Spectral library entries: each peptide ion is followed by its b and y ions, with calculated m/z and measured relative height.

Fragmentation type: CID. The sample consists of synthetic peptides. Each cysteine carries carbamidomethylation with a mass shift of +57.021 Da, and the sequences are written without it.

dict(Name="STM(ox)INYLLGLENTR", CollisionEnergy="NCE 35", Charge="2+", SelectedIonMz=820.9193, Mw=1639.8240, ions=[(276.167, 2, "y2"), (336.122, 3, "b3"), (390.210, 11, "y3"), (449.206, 4, "b4"), (519.252, 37, "y4"), (563.249, 4, "b5"), (632.336, 14, "y5"), (689.358, 100, "y6"), (726.313, 20, "b6"), (777.403, 2, "y13^2+"), (802.442, 47, "y7"), (839.397, 10, "b7"), (915.526, 29, "y8"), (952.481, 29, "b8"), (1009.502, 7, "b9"), (1078.589, 16, "y9"), (1122.586, 20, "b10"), (1192.632, 21, "y10"), (1251.629, 9, "b11"), (1305.716, 8, "y11"), (1365.672, 3, "b12"), (1466.720, 2, "b13")])

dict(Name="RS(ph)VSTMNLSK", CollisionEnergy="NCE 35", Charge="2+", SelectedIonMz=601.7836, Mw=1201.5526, ions=[(234.145, 24, "y2"), (324.107, 17, "b2"), (347.229, 8, "y3"), (390.700, 1, "y7^2+"), (423.175, 2, "b3"), (428.673, 3, "b7^2+"), (440.234, 3, "y8^2+"), (461.272, 13, "y4"), (485.215, 11, "b8^2+"), (510.207, 2, "b4"), (523.733, 3, "y9^2+"), (528.731, 6, "b9^2+"), (592.312, 100, "y5"), (693.360, 12, "y6"), (742.295, 4, "b6"), (780.392, 13, "y7"), (856.338, 20, "b7"), (879.460, 21, "y8"), (969.422, 20, "b8"), (1046.459, 3, "y9"), (1056.454, 9, "b9")])

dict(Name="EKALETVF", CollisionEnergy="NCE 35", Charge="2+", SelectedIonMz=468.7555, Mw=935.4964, ions=[(166.086, 100, "y1"), (221.637, 3, "b4^2+"), (258.145, 3, "b2"), (265.155, 13, "y2"), (329.182, 3, "b3"), (336.682, 4, "b6^2+"), (366.202, 35, "y3"), (386.216, 18, "b7^2+"), (442.266, 12, "b4"), (495.245, 29, "y4"), (571.309, 13, "b5"), (608.329, 6, "y5"), (672.356, 6, "b6"), (679.366, 8, "y6"), (771.425, 78, "b7")])